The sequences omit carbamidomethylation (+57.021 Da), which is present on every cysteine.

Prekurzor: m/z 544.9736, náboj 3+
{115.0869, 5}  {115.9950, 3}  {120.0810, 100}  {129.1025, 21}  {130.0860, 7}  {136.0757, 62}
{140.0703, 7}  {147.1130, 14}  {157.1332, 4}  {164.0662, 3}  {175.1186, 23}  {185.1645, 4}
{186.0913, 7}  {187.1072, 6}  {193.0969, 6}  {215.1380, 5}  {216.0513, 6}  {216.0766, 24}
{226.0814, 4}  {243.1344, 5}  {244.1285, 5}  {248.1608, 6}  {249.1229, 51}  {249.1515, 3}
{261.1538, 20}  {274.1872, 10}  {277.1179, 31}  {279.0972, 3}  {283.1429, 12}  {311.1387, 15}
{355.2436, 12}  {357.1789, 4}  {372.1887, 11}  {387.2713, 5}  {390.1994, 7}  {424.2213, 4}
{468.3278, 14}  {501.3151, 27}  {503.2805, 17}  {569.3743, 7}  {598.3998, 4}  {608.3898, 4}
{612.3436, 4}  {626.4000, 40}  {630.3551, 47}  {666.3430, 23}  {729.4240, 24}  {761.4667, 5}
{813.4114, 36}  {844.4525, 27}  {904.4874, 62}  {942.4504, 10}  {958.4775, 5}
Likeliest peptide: RVVLTGYDVENIVR
How sure: confident, 99%
Modifications: none | Monoisotopic mass: 1631.8995 Da | Precursor error: -0.3 ppm | Explained intensity: 56% | Cleavages seen: 11 of 13 | Neutral mass: 1631.899 Da | Residues whose order the peaks leave open: R1-V3
Fragment matches: 120.08 = b2-NH3^2; 136.08 = immonium Y; 175.12 = y1; 215.14 = int(LT); 274.19 = y2; 279.10 = int(YD); 355.24 = b3; 357.18 = int(ENI); 387.27 = y3; 468.33 = b4; 501.32 = y4; 569.37 = b5; 598.40 = a6; 608.39 = b6-H2O; 612.34 = y5-H2O; 626.40 = b6; 630.36 = y5; 729.42 = y6; 844.45 = y7; 904.49 = b8

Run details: Organism: Streptococcus mutans serotype C. Sample conditions: material: cytoplasmic membrane; medium: Terleckyj defined medium; genotype: sfp deletion. Digestion: trypsin. The instrument was Q Exactive HF.